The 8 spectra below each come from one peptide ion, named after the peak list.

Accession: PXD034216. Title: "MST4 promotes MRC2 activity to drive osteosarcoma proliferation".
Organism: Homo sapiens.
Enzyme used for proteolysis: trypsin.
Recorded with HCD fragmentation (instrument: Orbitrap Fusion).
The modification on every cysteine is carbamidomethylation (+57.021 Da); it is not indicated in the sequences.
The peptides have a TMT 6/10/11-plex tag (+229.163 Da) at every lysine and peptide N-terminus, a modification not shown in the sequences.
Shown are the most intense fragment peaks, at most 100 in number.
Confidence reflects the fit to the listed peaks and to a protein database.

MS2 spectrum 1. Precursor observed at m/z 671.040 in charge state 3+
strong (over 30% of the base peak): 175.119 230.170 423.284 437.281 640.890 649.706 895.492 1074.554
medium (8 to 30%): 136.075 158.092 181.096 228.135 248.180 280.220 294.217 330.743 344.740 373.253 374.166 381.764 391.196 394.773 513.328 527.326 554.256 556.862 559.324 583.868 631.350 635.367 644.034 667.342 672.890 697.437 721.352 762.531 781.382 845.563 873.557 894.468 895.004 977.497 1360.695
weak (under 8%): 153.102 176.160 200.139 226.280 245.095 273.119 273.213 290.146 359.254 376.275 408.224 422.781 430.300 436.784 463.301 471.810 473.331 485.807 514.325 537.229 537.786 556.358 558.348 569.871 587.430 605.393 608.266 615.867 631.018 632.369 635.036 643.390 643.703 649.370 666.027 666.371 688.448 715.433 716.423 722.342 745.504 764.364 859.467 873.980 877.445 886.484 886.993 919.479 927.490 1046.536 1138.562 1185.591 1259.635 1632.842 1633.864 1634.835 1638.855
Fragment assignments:
ion	m/z
y_1 +R	175.119
y_2 +D	290.146
y_3 +T	391.196
y_4 +Y	554.256
y_5 +L	667.342
y_6 +N	781.382
y_7 +I	894.468
y_9 +PM[+15.9949]	1138.562
b_1 +K	587.430
b_1^2	294.217
b_2^2 +T	344.740
b_3 +G	745.504
b_3^2	373.253
b_4 +Q	873.557
b_4^2	437.281
b_5^2 +P	485.807
b_6^2 +M[+15.9949]	559.324
b_7^2 +I	615.867
b_8^2 +N	672.890
y_1-NH3	158.092
y_2-NH3	273.119
y_3-NH3	374.166
y_4-NH3	537.229
y_6-NH3	764.364
y_7-NH3	877.445
y_9-CH4SO	1074.554
y_11-CH4SO	1259.635
a_4	845.563
prec-CH4SO^3	649.706
imm. Y	136.075
tag ion	230.170
Top candidate: KTGQPM[+15.9949]INLYTDR
Probability correct: 99%
Modified residues: oxidation on M6
Theoretical neutral mass: 2010.0974 Da
Organism: Homo sapiens
Stretches of unproven order: none

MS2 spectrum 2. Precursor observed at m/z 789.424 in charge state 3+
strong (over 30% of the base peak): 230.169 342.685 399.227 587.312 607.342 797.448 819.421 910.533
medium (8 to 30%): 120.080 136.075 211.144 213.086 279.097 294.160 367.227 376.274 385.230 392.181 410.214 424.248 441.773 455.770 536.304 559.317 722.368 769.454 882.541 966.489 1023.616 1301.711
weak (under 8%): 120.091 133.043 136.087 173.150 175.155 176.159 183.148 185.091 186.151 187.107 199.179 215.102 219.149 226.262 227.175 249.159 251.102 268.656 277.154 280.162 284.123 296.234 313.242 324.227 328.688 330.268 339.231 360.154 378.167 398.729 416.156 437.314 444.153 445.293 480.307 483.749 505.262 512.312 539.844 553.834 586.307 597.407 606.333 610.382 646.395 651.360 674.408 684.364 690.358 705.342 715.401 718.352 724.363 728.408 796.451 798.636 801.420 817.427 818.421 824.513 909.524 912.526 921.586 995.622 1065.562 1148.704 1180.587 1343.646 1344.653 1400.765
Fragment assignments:
ion	m/z
y_1 +K	376.274
y_2 +C	536.304
y_2^2	268.656
y_3 +A	607.342
y_4 +D	722.368
y_5 +P	819.421
y_5^2	410.214
y_6 +F	966.489
y_6^2	483.749
y_7 +V	1065.562
y_8 +D	1180.587
y_9 +Y	1343.646
b_1 +H	367.227
b_2 +G	424.248
b_3 +Y	587.312
b_3^2	294.160
b_4 +P	684.364
b_4^2	342.685
b_5 +L	797.448
b_5^2	399.227
b_6 +I	910.533
b_6^2	455.770
b_7 +I	1023.616
b_7^2	512.312
b_9 +YD	1301.711
b_9^2	651.360
b_10 +V	1400.765
y_4-NH3	705.342
a_1	339.231
a_3	559.317
a_5	769.454
a_6	882.541
a_7	995.622
internal PL-CO	183.148
internal PD-CO	185.091
internal DV-CO	187.107
internal LI-CO	199.179
internal PL	211.144
internal PD	213.086
internal DV	215.102
internal LI	227.175
internal IY-CO	249.159
internal YD-CO	251.102
internal IY	277.154
internal YD	279.097
internal PDA	284.123
internal PLI	324.227
internal FPD	360.154
internal YDV	378.167
internal IYD	392.181
internal PLII	437.314
internal PDAC	444.153
internal IIYD	505.262
internal PLIIYD	715.401
imm. F	120.080
imm. C(cam)	133.043
imm. Y	136.075
tag ion	230.169
y_9 isotope	1344.653
Top candidate: HGYPLIIYDVFPDACK
Probability correct: 99%
Modified residues: only the fixed ones
Theoretical neutral mass: 2365.2546 Da
Organism: Homo sapiens
Stretches of unproven order: none

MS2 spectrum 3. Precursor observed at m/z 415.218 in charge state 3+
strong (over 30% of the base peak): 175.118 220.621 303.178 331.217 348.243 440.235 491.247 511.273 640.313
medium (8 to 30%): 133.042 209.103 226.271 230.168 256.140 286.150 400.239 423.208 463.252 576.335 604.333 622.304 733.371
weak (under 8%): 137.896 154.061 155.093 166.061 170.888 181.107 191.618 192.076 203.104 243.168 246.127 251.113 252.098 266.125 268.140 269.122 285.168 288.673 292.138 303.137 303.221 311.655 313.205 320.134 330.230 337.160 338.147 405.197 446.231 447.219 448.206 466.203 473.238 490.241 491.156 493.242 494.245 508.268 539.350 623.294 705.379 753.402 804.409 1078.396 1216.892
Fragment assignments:
ion	m/z
y_1 +R	175.118
y_2 +Q	303.178
y_3 +H	440.235
y_3^2	220.621
y_4 +A	511.273
y_4^2	256.140
y_5 +E	640.313
y_6 +I	753.402
b_1 +T	331.217
b_2 +C	491.247
b_3 +I	604.333
b_4 +E	733.371
b_5 +A	804.409
y_2-H2O	285.168
y_2-NH3	286.150
y_3-NH3	423.208
y_4-NH3	494.245
y_5-H2O	622.304
y_5-H2O^2	311.655
b_2-H2O	473.238
a_1	303.221
a_2	463.252
a_3	576.335
a_4	705.379
internal AH-CO	181.107
internal AH	209.103
internal HQ	266.125
internal EAH-H2O	320.134
internal AHQ	337.160
internal EAH	338.147
internal EAHQ	466.203
imm. C(cam)	133.042
tag ion	230.168
Top candidate: TCIEAHQR
Probability correct: 99%
Modified residues: only the fixed ones
Theoretical neutral mass: 1242.6342 Da
Organism: Homo sapiens
Stretches of unproven order: none

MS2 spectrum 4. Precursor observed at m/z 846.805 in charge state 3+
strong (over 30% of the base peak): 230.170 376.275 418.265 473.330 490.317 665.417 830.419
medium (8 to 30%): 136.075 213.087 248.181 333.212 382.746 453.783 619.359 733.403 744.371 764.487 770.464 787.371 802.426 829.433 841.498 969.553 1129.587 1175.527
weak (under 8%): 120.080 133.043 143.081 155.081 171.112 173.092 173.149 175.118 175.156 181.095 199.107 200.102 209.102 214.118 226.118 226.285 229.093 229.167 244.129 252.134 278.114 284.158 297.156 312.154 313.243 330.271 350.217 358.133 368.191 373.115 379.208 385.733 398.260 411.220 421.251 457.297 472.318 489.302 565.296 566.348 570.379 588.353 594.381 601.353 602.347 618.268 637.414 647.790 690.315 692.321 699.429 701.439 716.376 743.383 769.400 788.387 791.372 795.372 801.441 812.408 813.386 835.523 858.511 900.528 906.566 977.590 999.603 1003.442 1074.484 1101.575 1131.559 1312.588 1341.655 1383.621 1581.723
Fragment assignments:
ion	m/z
y_1 +K	376.275
y_2 +P	473.330
y_3 +D	588.353
y_4 +I	701.439
y_6 +AQ	900.528
y_7 +V	999.603
b_2 +VQ	457.297
b_3 +I	570.379
b_4 +E	699.429
b_5 +A	770.464
b_6 +A	841.498
b_7 +Q	969.553
b_8 +C	1129.587
b_10 +PD	1341.655
imm. C(cam)	133.043
tag ion	230.170
Top candidate: VQIEAAQCPDVVVAQIDPK
Probability correct: 99%
Modified residues: only the fixed ones
Theoretical neutral mass: 2537.3929 Da
Organism: Homo sapiens
Stretches of unproven order: V1-Q2, P9-D10, A14-Q15

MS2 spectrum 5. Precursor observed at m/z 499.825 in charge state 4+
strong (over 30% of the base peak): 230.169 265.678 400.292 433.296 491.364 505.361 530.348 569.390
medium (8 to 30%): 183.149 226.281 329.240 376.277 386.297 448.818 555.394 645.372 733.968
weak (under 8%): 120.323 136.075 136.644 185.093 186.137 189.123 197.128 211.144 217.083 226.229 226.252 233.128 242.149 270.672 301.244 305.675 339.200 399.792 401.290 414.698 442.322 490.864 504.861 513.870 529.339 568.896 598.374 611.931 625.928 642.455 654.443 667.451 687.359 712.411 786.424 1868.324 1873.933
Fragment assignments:
ion	m/z
y_1 +K	376.277
y_2 +G	433.296
y_3 +P	530.348
y_3^2	265.678
y_4 +D	645.372
b_1 +V	329.240
b_2 +L	442.322
b_3^2 +K	400.292
b_4^2 +P	448.818
b_5^2 +I	505.361
b_6^2 +Q	569.390
b_7^2 +L	625.928
b_9^2 +TD	733.968
b_8-H2O^2	667.451
a_1	301.244
internal PI-CO	183.149
internal PI	211.144
internal TD	217.083
internal IQ	242.149
internal PIQ	339.200
tag ion	230.169
Top candidate: VLKPIQLTDPGK
Probability correct: 99%
Modified residues: only the fixed ones
Theoretical neutral mass: 1995.2701 Da
Organism: Homo sapiens
Stretches of unproven order: none

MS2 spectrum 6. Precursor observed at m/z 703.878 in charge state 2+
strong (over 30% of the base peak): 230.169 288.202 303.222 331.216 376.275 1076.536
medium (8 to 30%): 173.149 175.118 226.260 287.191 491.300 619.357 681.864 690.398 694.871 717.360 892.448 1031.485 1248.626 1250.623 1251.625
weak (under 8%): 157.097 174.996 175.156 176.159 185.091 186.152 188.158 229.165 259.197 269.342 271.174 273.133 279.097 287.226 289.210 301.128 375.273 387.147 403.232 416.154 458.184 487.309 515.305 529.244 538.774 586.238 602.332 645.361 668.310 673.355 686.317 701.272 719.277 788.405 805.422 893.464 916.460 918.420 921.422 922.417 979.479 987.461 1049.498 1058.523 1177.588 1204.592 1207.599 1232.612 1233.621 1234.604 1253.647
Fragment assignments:
ion	m/z
y_1 +K	376.275
y_2 +D	491.300
y_3 +Q	619.357
y_4 +A	690.398
y_5 +D	805.422
y_6 +S	892.448
y_7 +S	979.479
y_8 +P	1076.536
y_8^2	538.774
b_1 +T	331.216
b_3 +PS	515.305
b_4 +S	602.332
b_5 +D	717.360
b_6 +A	788.405
b_7 +Q	916.460
b_8 +D	1031.485
y_8-H2O	1058.523
a_1	303.222
a_3	487.309
prec-H2O^2	694.871
internal PS-CO	157.097
internal PS	185.091
internal PSSD	387.147
internal PSSDA	458.184
tag ion	230.169
Top candidate: TPSSDAQDK
Probability correct: 99%
Modified residues: only the fixed ones
Theoretical neutral mass: 1405.7455 Da
Organism: Homo sapiens
Stretches of unproven order: none

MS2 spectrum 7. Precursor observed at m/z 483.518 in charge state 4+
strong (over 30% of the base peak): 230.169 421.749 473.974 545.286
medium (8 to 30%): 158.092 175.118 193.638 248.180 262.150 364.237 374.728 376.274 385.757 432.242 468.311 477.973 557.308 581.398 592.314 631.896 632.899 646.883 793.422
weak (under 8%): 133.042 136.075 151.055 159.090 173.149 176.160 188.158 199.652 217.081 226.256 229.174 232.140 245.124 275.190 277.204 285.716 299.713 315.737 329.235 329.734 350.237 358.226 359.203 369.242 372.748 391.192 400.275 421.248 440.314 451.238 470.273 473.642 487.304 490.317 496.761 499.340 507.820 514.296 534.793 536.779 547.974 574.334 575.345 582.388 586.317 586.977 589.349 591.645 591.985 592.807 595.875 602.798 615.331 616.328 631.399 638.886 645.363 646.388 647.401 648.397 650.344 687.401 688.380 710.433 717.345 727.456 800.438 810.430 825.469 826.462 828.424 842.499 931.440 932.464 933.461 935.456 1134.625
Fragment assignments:
ion	m/z
y_1 +R	175.118
y_2 +S	262.150
y_3 +E	391.192
y_4^2 +K	374.728
y_5^2 +D	432.242
y_6^2 +E	496.761
y_7^2 +P	545.286
y_8^2 +D	602.798
b_1^2 +R	193.638
b_3^2 +VI	299.713
b_4 +E	727.456
b_4^2	364.237
b_5 +D	842.499
b_5^2	421.749
b_6^2 +P	470.273
b_7^2 +E	534.793
b_8^2 +D	592.314
b_9^3 +K	514.296
b_10^3 +E	557.308
b_11^3 +S	586.317
y_1-NH3	158.092
y_2-NH3	245.124
y_7-NH3^2	536.779
b_2-NH3	468.311
b_3-NH3	581.398
b_4-NH3	710.433
b_5-NH3	825.469
b_10-H2O^2	826.462
internal ES	217.081
internal KE	487.304
internal KES	574.334
internal PEDKE	828.424
tag ion	230.169
Top candidate: RVIEDPEDKESR
Probability correct: 99%
Modified residues: only the fixed ones
Theoretical neutral mass: 1930.0525 Da
Organism: Homo sapiens
Stretches of unproven order: V2-I3

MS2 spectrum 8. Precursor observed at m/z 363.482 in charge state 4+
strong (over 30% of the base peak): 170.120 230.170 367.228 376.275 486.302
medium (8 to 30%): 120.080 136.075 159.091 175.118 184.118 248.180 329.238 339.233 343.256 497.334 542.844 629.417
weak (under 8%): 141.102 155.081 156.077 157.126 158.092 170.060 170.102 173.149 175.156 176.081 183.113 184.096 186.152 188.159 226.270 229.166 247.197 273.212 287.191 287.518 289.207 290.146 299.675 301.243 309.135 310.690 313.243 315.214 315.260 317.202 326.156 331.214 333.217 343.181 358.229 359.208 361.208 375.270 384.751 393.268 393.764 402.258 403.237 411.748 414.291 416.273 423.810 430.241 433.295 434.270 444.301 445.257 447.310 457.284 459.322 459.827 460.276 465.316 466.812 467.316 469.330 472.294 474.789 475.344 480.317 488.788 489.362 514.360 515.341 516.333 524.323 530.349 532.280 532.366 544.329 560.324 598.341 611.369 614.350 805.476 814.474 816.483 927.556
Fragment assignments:
ion	m/z
y_1 +K	376.275
y_2 +V	475.344
y_3 +G	532.366
y_4 +P	629.417
y_4^2	315.214
y_6^2 +WR	486.302
y_7^2 +L	542.844
b_1 +H	367.228
b_1^2	184.118
b_2 +L	480.317
b_4^2 +WR	411.748
b_5^2 +P	460.276
b_6^2 +G	488.788
y_3-NH3	515.341
y_5-NH3^2	384.751
b_4-NH3^2	403.237
a_1	339.233
imm. W	159.091
tag ion	230.170
Top candidate: HLWRPGVK
Probability correct: 99%
Modified residues: only the fixed ones
Theoretical neutral mass: 1449.8974 Da
Stretches of unproven order: W3-R4